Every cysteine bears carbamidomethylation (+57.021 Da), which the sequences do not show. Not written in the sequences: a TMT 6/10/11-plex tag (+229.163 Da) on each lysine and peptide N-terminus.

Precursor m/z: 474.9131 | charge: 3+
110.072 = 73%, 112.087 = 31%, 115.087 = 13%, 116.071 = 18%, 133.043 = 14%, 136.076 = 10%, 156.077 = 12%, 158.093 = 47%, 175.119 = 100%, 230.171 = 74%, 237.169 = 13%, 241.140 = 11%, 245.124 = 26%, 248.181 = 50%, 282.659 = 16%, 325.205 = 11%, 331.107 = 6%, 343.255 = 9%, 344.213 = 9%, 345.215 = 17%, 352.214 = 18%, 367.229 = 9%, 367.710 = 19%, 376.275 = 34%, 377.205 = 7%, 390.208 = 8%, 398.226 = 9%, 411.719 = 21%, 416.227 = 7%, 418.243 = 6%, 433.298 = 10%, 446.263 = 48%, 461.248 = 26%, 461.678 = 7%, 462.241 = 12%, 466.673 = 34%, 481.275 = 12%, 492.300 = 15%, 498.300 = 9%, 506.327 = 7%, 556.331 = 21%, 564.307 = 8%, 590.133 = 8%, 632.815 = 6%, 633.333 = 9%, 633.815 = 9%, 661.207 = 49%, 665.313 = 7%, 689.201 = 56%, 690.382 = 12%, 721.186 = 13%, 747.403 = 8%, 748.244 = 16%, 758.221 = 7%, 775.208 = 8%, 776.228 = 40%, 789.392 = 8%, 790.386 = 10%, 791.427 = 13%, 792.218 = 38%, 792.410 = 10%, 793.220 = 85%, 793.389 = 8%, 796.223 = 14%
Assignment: M(+15.99)VTGDNVNTAR [0.90]
PTMs: oxidation on M1 | Formula: C54[13C]4H100N17[15N]O21S | Mass error: +2.7 ppm | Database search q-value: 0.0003 | Order not fixed by the main ion series: V2-G4, D5-V7, N8-A10
Fragment ions: 175.12 = y1 | 230.17 = whole tag | 158.09 = y1-NH3 | 112.09 = imm. R-NH3 | 461.25 = y4 | 789.39 = y7 | 377.21 = b1

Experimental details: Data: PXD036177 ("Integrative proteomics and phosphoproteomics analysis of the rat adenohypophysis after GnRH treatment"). The analysed material came from Rattus norvegicus. Conditions of this sample: material: adenohypophysis; multiplexed conditions: negative control and GnRH (gonadorelin) treated. Protease for the digest: trypsin. Spectra were recorded on Q Exactive HF using HCD fragmentation.